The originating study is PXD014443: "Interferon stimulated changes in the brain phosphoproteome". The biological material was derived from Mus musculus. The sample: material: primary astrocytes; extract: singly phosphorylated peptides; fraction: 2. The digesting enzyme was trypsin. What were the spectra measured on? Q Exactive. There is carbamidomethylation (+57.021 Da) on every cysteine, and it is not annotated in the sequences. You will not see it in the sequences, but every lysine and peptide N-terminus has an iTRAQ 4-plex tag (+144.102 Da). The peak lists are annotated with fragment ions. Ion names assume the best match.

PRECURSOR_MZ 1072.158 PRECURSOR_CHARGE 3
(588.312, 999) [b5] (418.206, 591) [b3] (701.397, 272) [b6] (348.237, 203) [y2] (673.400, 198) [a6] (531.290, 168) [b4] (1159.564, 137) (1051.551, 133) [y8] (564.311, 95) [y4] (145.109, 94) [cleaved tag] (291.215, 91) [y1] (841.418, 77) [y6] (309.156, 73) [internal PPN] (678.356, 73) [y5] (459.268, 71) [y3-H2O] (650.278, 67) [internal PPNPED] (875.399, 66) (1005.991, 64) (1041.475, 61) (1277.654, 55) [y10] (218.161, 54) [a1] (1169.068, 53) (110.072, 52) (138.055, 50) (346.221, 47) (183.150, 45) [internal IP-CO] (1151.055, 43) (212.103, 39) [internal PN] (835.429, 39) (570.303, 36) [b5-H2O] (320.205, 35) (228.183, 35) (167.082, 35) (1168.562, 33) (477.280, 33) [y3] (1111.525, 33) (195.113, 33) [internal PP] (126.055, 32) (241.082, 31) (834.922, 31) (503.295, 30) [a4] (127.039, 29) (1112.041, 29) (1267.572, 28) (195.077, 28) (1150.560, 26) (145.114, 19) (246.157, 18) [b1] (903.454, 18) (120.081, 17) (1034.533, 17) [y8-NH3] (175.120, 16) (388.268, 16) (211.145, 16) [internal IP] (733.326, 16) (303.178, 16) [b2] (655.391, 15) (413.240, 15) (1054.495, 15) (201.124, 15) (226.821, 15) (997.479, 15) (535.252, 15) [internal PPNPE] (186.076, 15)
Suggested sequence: TGDLGIPPNPEDRS[Phospho]PS[Phospho]PEPIYNSEGK
Reliability: confident
Alternative assignments: nothing close
PTMs: phosphorylation on S14 and phosphorylation on S16; Theoretical neutral mass: 3213.4512 Da; Bonds covered: 14 of 25; Protein match: Splicing factor 1 (Sf1, Q64213); Position in protein: 67-92; Species: Mus musculus